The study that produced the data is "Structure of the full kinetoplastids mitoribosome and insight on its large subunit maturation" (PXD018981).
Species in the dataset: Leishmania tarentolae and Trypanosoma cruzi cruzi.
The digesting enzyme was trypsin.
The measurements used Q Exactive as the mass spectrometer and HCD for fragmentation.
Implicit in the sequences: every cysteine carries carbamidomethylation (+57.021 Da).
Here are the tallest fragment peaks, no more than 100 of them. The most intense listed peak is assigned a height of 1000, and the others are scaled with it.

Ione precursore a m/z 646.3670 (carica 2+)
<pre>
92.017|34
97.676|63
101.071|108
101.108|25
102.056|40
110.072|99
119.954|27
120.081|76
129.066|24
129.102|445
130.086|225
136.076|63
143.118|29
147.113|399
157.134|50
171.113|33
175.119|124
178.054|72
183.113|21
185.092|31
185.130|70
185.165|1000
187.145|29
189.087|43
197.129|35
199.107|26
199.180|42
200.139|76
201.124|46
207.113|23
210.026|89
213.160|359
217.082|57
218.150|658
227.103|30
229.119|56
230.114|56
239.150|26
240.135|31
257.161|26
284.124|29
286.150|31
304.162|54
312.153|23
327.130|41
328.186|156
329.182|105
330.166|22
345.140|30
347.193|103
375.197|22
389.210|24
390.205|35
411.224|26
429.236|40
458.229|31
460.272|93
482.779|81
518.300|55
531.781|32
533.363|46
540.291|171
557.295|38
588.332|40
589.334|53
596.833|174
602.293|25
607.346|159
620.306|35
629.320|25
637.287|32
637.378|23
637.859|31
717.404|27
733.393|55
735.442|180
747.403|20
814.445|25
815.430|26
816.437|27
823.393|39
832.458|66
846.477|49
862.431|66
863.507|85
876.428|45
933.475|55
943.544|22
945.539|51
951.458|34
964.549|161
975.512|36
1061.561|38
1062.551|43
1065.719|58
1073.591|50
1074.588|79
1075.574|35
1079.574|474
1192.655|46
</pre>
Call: VLDTQKFLEAK
Confidence: confident
Elemental formula: C59H98N14O18 | Monoisotopic mass: 1290.7184 Da | Error: +0.8 ppm | Matched intensity: 76% | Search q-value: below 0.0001 | Organism: Leishmania tarentolae | Neutral mass: 1290.719 Da
Peak annotations:
immonium Q 101.071
immonium K 101.108
immonium E 102.056
immonium F 120.081
y1-H2O 129.102
y1-NH3 130.086
y1 147.113
a2 185.165
internal DT-CO 189.087
y2-H2O 200.139
y2-NH3 201.124
b2 213.160
internal DT 217.082
y2 218.150
internal LD 229.119
internal TQ 230.114
internal QK 257.161
internal DTQ-H2O 327.130
b3 328.186
y3-H2O 329.182
y3-NH3 330.166
internal DTQ 345.140
y3 347.193
internal FLE 390.205
b4-H2O 411.224
b4 429.236
y4 460.272
y8^2 482.779
internal KFLE 518.300
y9-NH3^2 531.781
y9^2 540.291
b5 557.295
y5-H2O 589.334
y10^2 596.833
y5 607.346
precursor-NH3^2 637.859
y6 735.442
b7-H2O 814.445
b7-NH3 815.430
b7-NH3 M+1 816.437
b7 832.458
y7-NH3 846.477
y7 863.507
b8 945.539
y8 964.549
y9-H2O 1061.561
y9-NH3 1062.551
b9 1074.588
y9 1079.574
y10 1192.655